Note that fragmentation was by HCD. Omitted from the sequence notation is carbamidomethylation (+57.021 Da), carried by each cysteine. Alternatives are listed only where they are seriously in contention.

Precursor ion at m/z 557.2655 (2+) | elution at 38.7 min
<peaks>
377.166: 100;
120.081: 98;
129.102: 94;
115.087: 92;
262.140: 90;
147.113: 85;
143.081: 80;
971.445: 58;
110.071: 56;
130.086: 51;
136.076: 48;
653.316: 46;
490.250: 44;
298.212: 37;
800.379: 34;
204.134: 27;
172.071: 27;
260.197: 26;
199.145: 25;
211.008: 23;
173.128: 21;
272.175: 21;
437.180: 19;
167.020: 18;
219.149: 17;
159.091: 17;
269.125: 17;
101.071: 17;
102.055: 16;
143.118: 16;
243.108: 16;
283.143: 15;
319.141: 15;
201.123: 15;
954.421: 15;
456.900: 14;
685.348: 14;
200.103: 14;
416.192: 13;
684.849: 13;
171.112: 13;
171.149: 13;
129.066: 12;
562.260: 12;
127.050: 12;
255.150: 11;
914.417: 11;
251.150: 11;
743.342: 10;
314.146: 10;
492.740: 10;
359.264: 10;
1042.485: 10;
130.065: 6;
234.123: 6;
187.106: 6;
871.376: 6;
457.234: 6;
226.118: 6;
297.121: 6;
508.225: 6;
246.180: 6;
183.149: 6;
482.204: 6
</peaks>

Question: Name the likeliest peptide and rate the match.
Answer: AAGNFYIN(+0.98)DK
Match confidence: 99%

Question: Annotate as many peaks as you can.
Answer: 147.113 -> y1; 262.140 -> y2; 377.166 -> y3; 490.250 -> y4; 653.316 -> y5; 800.379 -> y6; 914.417 -> y7; 971.445 -> y8; 1042.485 -> y9; 143.081 -> b2; 200.103 -> b3; 314.146 -> b4; 129.102 -> y1-H2O; 130.086 -> y1-NH3; 954.421 -> y8-NH3; 297.121 -> b4-NH3; 115.087 -> a2; 101.071 -> int AG-CO; 129.066 -> int AG; 172.071 -> int GN; 243.108 -> int AGN; 319.141 -> int GNF; 482.204 -> int GNFY; 120.081 -> immonium F; 136.076 -> immonium Y

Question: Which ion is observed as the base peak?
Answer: m/z 377.166, ion y3, the last 3 residues (NDK), charge 1+.

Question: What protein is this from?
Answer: Delta-1-pyrroline-5-carboxylate dehydrogenase, mitochondrial (ALDH4A1, P30038), residues 500 to 509.